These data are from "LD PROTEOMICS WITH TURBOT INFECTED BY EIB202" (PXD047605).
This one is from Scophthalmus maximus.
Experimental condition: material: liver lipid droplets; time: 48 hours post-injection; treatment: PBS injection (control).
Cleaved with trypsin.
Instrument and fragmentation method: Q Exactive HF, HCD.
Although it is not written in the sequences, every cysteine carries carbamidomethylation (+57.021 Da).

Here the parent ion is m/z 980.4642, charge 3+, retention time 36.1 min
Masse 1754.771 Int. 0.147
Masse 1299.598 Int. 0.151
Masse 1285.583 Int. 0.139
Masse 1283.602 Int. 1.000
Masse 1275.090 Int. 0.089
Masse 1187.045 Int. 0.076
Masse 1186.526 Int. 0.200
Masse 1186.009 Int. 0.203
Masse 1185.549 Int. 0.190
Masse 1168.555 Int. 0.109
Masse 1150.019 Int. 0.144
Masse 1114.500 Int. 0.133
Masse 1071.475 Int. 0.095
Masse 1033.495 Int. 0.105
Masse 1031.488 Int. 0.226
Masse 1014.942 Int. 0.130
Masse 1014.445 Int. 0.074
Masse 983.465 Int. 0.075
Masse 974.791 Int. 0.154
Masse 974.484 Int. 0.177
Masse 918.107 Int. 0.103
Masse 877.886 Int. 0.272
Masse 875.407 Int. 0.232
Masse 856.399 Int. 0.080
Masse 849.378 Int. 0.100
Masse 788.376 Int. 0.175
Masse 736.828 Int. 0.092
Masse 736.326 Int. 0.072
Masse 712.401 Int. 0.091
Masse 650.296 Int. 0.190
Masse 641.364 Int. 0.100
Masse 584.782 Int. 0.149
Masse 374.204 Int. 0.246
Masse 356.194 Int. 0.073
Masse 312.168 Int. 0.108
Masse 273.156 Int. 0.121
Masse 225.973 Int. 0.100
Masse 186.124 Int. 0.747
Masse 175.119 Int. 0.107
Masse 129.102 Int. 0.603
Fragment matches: 175.119 -> y1 +R, 788.376 -> y7, 875.407 -> y8 +S, 974.484 -> y9 +V, 1031.488 -> y10 +G, 1168.555 -> y11 +H, 584.782 -> y11(2+), 1299.598 -> y12 +M, 650.296 -> y12(2+), 736.326 -> y14(2+) +GD, 849.378 -> y16(2+) +PE, 1754.771 -> y17 +G, 877.886 -> y17(2+), 1014.445 -> y19(2+) +CI, 1114.500 -> y21(2+) +SL, 1150.019 -> y22(2+) +A, 1185.549 -> y23(2+) +A, 1283.602 -> y25(2+) +PV, 374.204 -> b4, 641.364 -> b7 +PVA, 712.401 -> b8 +A, 983.465 -> b20(2+), 1275.090 -> y25-NH3(2+), 356.194 -> b4-H2O, 974.791 -> precursor-NH3(3+), 186.124 -> int. GK, 273.156 -> int. SGK, 736.828 -> y14(2+) iso1, 1014.942 -> y19(2+) iso1
Matches: {"TSGKPVAASLCIGPEGDMHGVSPGECAVR": 0.99}
Calculated monoisotopic mass: 2938.3735 Da
Error: -0.9 ppm
Bonds covered: 15 of 28
Precursor neutral mass: 2938.371 Da
Order taken from the database: T1-K4, P5-V6, S9-L10, C11-I12, P14-E15, G16-D17, P23-V28